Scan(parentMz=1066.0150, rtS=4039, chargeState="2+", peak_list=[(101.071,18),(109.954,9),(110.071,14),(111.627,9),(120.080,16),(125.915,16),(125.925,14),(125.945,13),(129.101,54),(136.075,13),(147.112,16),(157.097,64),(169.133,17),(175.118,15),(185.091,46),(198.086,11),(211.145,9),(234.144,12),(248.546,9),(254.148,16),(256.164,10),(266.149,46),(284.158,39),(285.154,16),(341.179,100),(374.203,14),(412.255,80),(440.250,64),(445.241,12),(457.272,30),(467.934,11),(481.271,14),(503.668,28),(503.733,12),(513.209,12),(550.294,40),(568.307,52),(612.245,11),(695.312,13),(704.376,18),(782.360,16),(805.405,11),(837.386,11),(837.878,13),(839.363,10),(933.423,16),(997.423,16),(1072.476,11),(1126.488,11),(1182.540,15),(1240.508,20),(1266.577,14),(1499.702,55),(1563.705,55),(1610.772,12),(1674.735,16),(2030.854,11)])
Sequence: SPVGVQPILNEHTFCAGM[Oxidation]SK (prob. 99%)
Chemical formula: C92H147N25O29S2; Theoretical neutral mass: 2130.0238 Da; Intensity explained: 71%; Bonds covered: 10 of 19; Protein match: Haptoglobin (HP, P00738); Location: 326-345; Measured neutral mass: 2130.015 Da; Order not shown by the fragments: S1-P2, P7-L9, N10-E11, H12-F14, C15-M18
Explained peaks:
- immonium Q, 101.071
- immonium H, 110.071
- immonium F, 120.080
- y1-H2O, 129.101
- y1, 147.112
- a2, 157.097
- b2, 185.091
- int(PI), 211.145
- y2, 234.144
- int(PVG), 254.148
- a3, 256.164
- b3-H2O, 266.149
- b3, 284.158
- int(GVQ), 285.154
- b4, 341.179
- y4-CH4SO, 374.203
- a5, 412.255
- b5, 440.250
- y5-CH4SO, 445.241
- int(PVGVQ), 481.271
- b6-H2O, 550.294
- b6, 568.307
- y6, 612.245
- y7-CH4SO, 695.312
- y14 2+, 782.360
- y15-H2O 2+, 837.386
- y15-NH3 2+, 837.878
- y9-CH4SO, 933.423
- y9, 997.423
- y11, 1240.508
- y14, 1563.705
- y15-NH3, 1674.735

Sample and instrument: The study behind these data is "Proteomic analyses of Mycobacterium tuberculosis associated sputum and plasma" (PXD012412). Species in the dataset: Mycobacterium tuberculosis and Homo sapiens. Proteins digested by filter-aided sample preparation (FASP) with trypsin; shotgun LC-MS/MS on an Ultimate 3000 nano-LC coupled to a Q Exactive mass spectrometer, data-dependent acquisition. Conditions of this sample: extract: FASP tryptic digest. The digest was prepared with trypsin. Spectra were acquired by HCD fragmentation; the instrument was Q Exactive.